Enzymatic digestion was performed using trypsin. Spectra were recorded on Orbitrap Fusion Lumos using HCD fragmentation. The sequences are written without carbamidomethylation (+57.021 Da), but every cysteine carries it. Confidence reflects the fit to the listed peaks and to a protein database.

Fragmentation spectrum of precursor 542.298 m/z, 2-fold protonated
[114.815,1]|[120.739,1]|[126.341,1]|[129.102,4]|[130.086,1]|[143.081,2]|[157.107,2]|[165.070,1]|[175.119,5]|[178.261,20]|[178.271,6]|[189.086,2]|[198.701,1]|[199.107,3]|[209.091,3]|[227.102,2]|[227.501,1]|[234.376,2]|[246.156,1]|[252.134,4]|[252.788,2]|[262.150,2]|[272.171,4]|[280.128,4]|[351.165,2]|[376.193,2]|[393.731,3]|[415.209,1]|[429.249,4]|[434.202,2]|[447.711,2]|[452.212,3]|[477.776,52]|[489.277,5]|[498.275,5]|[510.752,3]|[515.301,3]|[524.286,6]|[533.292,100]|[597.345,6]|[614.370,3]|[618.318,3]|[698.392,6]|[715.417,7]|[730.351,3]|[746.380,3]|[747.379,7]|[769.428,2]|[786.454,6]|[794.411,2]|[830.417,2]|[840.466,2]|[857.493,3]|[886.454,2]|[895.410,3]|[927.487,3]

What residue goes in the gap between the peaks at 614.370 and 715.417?
The gap amounts to 101.047; the matching residue is threonine (T) at residue mass 101.048.

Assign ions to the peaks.
- int. AA, 143.08
- y1-H2O, 157.11
- y1, 175.12
- a2, 199.11
- b2-H2O, 209.09
- b2, 227.10
- y2, 272.17
- b3-H2O, 280.13
- b4-H2O, 351.17
- y7++, 393.73
- y8++, 429.25
- b5-H2O, 452.21
- y9++, 477.78
- y4-NH3, 498.28
- y4, 515.30
- parent-H2O++, 533.29
- y5-NH3, 597.35
- y5, 614.37
- y6-NH3, 698.39
- y6, 715.42
- y7-NH3, 769.43
- y7, 786.45
- b8-H2O, 794.41
- y8-NH3, 840.47
- y8, 857.49

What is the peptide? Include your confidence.
- EPAATVSRPR 0.99
Looks chimeric with: STM[Oxidation]QELNSR, charge 2, m/z 541.25; its peaks: b2 189.09, y2 262.15, y3 376.19, y4 489.28, y5 618.32, y6 746.38